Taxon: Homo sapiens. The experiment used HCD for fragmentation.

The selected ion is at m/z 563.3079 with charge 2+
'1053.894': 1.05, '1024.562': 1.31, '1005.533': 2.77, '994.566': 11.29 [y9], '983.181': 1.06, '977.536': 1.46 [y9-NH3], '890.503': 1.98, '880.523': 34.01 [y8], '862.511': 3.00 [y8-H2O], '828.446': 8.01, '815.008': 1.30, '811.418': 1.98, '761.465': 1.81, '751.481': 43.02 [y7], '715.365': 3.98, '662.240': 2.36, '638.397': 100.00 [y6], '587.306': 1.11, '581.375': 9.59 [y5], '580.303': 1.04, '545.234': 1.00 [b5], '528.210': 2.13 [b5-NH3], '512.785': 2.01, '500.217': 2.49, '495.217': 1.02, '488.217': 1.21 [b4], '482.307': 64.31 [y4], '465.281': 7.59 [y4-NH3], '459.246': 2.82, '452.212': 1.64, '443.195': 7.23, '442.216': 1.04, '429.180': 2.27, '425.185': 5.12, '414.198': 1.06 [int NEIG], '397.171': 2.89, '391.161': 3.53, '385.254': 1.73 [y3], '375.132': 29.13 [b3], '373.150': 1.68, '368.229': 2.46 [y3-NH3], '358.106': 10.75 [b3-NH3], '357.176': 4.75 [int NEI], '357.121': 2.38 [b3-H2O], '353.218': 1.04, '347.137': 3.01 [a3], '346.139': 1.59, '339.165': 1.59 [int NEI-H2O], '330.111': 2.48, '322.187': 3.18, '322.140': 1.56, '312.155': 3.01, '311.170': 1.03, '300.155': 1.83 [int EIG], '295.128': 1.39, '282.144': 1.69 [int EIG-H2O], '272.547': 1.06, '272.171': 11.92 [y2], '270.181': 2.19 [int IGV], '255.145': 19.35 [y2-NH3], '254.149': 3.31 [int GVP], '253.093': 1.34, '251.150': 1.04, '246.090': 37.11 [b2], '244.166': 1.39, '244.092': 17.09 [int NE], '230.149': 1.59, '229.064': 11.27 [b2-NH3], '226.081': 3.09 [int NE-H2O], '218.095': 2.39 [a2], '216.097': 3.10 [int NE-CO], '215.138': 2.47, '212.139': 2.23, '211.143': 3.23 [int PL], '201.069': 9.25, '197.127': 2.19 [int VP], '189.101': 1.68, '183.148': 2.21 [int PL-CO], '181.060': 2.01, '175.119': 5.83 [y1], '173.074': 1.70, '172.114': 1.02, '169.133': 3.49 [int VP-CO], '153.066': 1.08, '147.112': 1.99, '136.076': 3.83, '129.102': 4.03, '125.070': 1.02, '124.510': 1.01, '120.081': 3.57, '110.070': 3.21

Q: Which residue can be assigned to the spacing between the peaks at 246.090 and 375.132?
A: The distance between the peaks is 129.042, which fits the residue mass of glutamate (E), 129.043.

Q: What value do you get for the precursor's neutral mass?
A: The m/z less the proton mass (1.00728), all multiplied by 2, is 1124.601 Da.

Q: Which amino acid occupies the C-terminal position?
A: It is arginine (R).

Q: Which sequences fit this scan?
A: MNEIGVPLPR
Match probability: 0.99
Competing matches: n/a

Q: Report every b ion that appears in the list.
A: b2, b3, b4 and b5.

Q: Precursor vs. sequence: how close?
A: m/z calculated: 563.3079. Resulting error: 0.0 ppm.